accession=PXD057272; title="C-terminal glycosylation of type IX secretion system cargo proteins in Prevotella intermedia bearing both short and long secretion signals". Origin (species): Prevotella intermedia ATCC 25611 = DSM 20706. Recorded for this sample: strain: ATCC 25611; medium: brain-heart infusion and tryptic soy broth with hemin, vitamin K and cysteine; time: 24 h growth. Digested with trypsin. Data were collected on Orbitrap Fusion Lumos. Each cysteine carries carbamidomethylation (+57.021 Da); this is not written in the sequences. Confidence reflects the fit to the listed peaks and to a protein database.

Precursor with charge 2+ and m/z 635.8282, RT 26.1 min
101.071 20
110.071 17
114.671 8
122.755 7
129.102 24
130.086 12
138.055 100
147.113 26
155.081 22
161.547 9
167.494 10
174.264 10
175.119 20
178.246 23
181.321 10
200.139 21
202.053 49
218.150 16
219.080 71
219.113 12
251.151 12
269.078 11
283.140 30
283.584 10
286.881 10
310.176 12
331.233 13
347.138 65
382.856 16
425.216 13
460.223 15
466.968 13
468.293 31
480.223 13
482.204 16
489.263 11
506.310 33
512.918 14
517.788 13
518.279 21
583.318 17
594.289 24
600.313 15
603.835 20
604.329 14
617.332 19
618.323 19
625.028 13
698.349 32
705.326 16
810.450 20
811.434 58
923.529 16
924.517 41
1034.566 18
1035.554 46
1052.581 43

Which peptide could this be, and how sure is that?
- AM[+15.9949]QIIDN[+0.9840]HLAK (99%)

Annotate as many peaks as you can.
imm(Q) (101.07), imm(H) (110.07), y1-H2O (129.10), y1-NH3 (130.09), y1 (147.11), b2-CH4SO (155.08), y2-H2O (200.14), y2 (218.15), b2 (219.08), internal HL (251.15), b3-CH4SO (283.14), y3 (331.23), b3 (347.14), b4 (460.22), y4 (468.29), y9-H2O(2+) (517.79), y9-NH3(2+) (518.28), y5 (583.32), y10(2+) (600.31), y6 (698.35), y7 (811.43), y8 (924.52), y9-H2O (1034.57), y9-NH3 (1035.55), y9 (1052.58)

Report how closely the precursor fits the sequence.
By calculation the m/z is 635.8266, which means an error of +2.5 ppm.

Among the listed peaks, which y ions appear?
y1, y2, y3, y4, y5, y6, y7, y8, y9 and y10.